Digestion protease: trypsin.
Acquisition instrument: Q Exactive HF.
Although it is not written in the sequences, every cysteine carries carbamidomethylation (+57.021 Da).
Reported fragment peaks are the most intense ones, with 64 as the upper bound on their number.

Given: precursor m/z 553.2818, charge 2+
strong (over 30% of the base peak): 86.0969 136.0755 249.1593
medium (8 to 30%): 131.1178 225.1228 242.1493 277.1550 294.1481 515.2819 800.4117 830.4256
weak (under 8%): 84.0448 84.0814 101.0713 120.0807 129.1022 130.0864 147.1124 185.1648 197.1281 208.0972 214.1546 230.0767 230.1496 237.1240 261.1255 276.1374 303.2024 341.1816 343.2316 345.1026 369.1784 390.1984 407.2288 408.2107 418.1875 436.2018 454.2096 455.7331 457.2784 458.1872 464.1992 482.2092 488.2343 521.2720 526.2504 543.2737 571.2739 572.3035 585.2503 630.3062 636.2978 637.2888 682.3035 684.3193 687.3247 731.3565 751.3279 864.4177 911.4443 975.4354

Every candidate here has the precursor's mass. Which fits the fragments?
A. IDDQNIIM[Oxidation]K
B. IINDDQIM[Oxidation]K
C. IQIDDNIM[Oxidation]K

Choice C, IQIDDNIM[Oxidation]K. Matches among the b and y ions: 3 for A, 4 for B and 8 for C.

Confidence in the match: high
Explained peaks: imm L/I at 86.0969, b2 at 242.1493, y2 at 294.1481, b2-NH3 at 225.1228, y7-CH4SO at 800.4117, y6-CH4SO at 687.3247, y1 at 147.1124, internal IDDN at 458.1872, y1-H2O at 129.1022, y6 at 751.3279, y7 at 864.4177, a2 at 214.1546, imm K-NH3 at 84.0814, y2-CH4SO at 230.1496, y1-NH3 at 130.0864, internal DDN at 345.1026, y3-NH3 at 390.1984, y5-CH4SO at 572.3035, y8-NH3++ at 488.2343, y4-CH4SO at 457.2784, y5 at 636.2978, imm Q at 101.0713, imm Q-NH3 at 84.0448, y3 at 407.2288, internal DN at 230.0767, y3-CH4SO at 343.2316, y2-H2O at 276.1374, y4 at 521.2720, internal IM[Oxidation] at 261.1255, y8-NH3 at 975.4354, b6-NH3 at 682.3035